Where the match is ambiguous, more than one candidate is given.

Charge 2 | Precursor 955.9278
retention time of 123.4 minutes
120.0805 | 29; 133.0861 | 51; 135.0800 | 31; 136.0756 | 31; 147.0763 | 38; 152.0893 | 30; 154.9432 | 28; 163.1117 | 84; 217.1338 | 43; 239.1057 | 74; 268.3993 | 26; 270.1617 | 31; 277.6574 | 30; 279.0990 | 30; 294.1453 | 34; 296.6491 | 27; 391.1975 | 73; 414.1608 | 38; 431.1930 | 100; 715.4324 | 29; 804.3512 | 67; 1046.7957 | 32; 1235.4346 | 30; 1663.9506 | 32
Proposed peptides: {"DYGDLPFADIPNDSPFQ": 0.90}
Mods: none
Molecular formula: C87H119N19O30
Theoretical neutral mass: 1909.8370 Da
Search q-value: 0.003
Protein's organism: Homo sapiens
Marked peaks: {"int PFAD": 431.1930, "y3": 391.1975, "y7": 804.3512, "int PNDS": 414.1608, "y1": 147.0763, "y2": 294.1453, "immonium Y": 136.0756, "b2": 279.0990, "immonium F": 120.0805}

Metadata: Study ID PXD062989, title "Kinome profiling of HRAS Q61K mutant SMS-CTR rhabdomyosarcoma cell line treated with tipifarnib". Source species: Homo sapiens. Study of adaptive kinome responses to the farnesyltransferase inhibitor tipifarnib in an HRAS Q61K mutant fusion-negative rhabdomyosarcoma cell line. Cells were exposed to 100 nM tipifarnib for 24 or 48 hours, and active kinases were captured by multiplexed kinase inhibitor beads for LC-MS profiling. Sample conditions: strain: SMS-CTR; material: rhabdomyosarcoma cell line; genotype: HRAS Q61K mutant; extract: multiplexed kinase inhibitor bead enrichment. The proteins were cleaved with trypsin. Fragment spectra were generated by HCD and measured on Q Exactive HF.